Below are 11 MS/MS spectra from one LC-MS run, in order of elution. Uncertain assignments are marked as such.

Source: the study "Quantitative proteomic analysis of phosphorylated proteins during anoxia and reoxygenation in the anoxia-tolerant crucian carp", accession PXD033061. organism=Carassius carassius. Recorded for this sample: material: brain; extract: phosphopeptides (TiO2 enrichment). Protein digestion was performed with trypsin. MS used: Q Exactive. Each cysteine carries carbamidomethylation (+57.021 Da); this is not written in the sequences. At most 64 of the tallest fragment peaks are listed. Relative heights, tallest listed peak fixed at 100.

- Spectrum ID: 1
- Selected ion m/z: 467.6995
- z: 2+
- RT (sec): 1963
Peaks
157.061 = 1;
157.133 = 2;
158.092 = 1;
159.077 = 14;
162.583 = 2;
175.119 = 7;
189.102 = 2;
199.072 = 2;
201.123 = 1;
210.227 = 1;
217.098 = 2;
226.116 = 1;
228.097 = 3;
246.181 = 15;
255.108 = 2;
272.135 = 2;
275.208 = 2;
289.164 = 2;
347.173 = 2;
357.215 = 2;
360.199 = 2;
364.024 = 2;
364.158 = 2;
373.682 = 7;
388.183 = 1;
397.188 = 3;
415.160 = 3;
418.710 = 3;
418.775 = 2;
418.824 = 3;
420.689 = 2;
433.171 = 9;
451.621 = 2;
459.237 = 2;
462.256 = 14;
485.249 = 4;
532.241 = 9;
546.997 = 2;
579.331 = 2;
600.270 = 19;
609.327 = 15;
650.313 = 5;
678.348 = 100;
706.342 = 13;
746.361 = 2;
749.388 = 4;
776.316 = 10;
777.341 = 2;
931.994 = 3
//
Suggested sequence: SAS(ph)FSEVK
P(correct): 90%
Modified residues: phosphorylation on S3
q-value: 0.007
Order not shown by the fragments: S1-A2, S5-E6, V7-K8
Ions assigned:
  159.077 b(2)
  228.097 b(3)-H3PO4
  246.181 y(2)
  357.215 y(3)-H2O
  418.710 precursor-H3PO4++
  462.256 y(4)
  609.327 y(5)
  678.348 y(6)-H3PO4
  749.388 y(7)-H3PO4
  776.316 y(6)

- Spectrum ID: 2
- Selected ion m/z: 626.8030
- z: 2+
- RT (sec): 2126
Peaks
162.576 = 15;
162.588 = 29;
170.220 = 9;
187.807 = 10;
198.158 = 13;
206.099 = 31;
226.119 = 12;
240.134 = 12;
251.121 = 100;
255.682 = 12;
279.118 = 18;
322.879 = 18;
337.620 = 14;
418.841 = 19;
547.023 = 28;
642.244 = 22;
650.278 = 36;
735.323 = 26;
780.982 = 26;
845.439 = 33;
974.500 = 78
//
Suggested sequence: MFETNNLQQK
P(correct): 55%
Close rivals: anything else (prob. 45%)
Ions assigned:
  251.121 a(2)
  279.118 b(2)
  845.439 y(7)
  974.500 y(8)

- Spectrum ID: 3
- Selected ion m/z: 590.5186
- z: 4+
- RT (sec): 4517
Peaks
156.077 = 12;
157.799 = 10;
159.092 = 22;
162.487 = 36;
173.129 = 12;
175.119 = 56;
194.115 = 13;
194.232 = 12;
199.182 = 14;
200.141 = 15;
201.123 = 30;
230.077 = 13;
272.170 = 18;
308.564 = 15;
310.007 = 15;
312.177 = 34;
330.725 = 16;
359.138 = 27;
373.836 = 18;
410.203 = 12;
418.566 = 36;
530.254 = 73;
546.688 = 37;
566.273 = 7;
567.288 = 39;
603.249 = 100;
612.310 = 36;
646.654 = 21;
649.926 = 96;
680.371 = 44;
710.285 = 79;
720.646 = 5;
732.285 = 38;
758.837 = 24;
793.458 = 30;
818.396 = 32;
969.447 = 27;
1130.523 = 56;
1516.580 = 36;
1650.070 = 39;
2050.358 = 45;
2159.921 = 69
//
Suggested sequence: AKTECKLELEDFYECMHR
P(correct): 80%
Close rivals: anything else (prob. 20%)
Ions assigned:
  175.119 y(1)
  200.141 b(2)
  312.177 y(2)
  603.249 y(4)
  720.646 y(16)+++
  732.285 y(5)
  2159.921 y(16)

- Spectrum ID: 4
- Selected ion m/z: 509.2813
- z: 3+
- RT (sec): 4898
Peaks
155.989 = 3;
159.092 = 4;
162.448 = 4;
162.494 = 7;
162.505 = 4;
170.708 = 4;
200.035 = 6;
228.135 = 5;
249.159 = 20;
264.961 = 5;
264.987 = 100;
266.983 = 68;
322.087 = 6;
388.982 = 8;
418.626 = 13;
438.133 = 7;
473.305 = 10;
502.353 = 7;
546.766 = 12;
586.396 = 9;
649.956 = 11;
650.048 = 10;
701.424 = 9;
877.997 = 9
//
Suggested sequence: YLKEYQDLLNVK
P(correct): 80%
Close rivals: anything else (prob. 20%)
Ions assigned:
  249.159 a(2)
  473.305 y(4)
  586.396 y(5)
  701.424 y(6)

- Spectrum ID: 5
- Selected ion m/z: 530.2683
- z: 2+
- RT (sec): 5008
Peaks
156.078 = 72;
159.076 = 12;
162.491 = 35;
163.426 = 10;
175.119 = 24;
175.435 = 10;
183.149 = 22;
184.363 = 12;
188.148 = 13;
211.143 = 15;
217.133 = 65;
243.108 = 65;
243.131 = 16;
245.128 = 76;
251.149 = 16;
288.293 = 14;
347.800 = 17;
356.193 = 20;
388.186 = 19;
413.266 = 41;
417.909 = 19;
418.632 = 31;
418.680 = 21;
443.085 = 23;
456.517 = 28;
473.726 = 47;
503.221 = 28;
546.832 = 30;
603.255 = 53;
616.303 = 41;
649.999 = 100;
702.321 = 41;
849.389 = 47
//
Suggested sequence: unknown

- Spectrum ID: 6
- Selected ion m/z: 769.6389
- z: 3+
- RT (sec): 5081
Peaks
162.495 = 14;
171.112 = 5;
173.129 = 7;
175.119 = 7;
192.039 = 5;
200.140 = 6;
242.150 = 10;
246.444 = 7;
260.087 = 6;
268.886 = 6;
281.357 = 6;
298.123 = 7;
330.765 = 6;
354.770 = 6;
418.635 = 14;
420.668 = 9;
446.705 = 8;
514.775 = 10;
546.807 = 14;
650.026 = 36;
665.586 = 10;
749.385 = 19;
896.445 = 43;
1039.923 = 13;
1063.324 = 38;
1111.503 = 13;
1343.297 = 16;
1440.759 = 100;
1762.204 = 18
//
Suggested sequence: unknown

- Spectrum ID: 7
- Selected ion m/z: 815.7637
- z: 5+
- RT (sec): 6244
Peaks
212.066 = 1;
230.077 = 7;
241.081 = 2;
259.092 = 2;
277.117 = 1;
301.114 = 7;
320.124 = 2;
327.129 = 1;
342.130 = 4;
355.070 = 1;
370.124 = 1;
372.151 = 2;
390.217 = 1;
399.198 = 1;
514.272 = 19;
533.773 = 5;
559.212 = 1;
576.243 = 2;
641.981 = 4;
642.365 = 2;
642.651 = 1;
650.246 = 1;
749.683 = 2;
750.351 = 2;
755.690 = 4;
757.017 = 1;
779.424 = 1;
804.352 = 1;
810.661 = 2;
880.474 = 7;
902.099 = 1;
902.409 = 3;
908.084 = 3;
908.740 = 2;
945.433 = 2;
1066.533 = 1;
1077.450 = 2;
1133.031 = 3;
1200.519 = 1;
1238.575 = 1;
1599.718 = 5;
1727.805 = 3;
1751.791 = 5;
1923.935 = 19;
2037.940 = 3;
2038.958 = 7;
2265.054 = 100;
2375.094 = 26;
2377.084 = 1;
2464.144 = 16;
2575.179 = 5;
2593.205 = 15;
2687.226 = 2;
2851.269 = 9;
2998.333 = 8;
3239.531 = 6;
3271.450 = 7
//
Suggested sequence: unknown

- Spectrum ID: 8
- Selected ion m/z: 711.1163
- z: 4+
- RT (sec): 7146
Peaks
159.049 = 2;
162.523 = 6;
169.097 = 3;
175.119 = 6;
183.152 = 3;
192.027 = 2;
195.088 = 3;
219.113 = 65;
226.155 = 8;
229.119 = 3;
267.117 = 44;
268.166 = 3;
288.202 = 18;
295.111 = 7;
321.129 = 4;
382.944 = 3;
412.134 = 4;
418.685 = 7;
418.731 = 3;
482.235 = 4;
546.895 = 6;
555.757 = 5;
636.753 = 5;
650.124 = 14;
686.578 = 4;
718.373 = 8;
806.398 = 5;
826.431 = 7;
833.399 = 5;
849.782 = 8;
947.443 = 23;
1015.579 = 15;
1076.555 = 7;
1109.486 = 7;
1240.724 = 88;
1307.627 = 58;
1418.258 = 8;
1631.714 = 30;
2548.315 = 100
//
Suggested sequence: no reliable match

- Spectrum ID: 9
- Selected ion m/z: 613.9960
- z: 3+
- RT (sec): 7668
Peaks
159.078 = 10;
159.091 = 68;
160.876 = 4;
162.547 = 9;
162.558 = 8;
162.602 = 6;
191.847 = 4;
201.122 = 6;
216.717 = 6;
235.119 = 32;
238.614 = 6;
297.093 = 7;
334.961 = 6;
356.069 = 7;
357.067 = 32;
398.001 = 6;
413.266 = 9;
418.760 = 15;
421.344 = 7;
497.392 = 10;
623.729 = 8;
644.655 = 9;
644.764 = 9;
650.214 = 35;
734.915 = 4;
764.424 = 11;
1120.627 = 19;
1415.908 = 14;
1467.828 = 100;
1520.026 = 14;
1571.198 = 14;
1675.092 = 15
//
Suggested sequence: unknown

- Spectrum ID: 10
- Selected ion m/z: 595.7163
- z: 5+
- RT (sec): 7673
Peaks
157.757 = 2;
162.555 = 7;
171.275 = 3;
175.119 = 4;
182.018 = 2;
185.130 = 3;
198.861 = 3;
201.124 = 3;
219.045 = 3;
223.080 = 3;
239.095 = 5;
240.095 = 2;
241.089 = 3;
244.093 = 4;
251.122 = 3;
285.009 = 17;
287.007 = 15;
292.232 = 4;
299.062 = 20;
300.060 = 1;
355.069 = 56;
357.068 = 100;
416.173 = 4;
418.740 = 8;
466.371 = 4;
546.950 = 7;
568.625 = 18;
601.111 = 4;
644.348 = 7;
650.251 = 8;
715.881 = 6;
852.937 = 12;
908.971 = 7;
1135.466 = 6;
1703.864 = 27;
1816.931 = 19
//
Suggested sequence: IAALQSFADQLISADHYAKPEIFNRR
P(correct): 60%
Close rivals: anything else (prob. 40%)
Ions assigned:
  175.119 y(1)
  185.130 b(2)
  568.625 y(14)+++
  715.881 y(11)++
  908.971 y(15)++
  1703.864 y(14)
  1816.931 y(15)

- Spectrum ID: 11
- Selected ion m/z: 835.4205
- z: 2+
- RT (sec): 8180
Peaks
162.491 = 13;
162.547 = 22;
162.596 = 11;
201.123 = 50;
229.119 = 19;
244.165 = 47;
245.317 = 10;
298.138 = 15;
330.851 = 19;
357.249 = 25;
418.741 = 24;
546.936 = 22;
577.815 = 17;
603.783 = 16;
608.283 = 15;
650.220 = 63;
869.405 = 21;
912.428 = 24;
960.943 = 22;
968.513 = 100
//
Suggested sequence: DISEASVFDSYVLPK
P(correct): 90%
Modified residues: none
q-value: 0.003
Order not shown by the fragments: D1-I2, S3-A5, S6-V7, F8-V12, P14-K15
Ions assigned:
  201.123 a(2)
  229.119 b(2)
  244.165 y(2)
  298.138 b(3)-H2O
  357.249 y(3)
  577.815 y(10)++
  968.513 y(8)